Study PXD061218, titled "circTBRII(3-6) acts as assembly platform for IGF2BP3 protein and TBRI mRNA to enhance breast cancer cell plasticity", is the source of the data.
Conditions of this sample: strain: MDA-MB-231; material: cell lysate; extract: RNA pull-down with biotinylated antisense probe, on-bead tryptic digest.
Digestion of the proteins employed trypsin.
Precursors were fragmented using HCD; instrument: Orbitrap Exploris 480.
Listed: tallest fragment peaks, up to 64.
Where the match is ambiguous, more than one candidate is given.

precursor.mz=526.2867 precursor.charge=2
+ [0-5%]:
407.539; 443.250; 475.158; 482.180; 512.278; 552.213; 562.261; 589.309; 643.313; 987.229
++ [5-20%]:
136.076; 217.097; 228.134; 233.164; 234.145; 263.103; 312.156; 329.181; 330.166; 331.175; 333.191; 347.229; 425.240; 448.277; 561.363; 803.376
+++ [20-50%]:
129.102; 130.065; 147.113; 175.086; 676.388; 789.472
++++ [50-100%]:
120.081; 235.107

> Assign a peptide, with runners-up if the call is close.
DFIDLTLSK, probability 99%

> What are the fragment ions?
m/z 120.081: immonium F
m/z 129.102: y1-H2O
m/z 147.113: y1
m/z 234.145: y2
m/z 235.107: a2
m/z 263.103: b2
m/z 312.156: DLT-H2O internal
m/z 330.166: DLT internal
m/z 347.229: y3
m/z 443.250: IDLT internal
m/z 448.277: y4
m/z 561.363: y5
m/z 676.388: y6
m/z 789.472: y7

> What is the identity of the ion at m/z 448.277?
That peak, m/z 448.277, is y4: the last 4 residues (TLSK), charge 1+.

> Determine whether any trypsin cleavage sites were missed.
No site was missed.

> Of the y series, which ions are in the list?
y1, y2, y3, y4, y5, y6 and y7.

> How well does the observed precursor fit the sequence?
m/z (calc) = 526.2871; error = -0.8 ppm.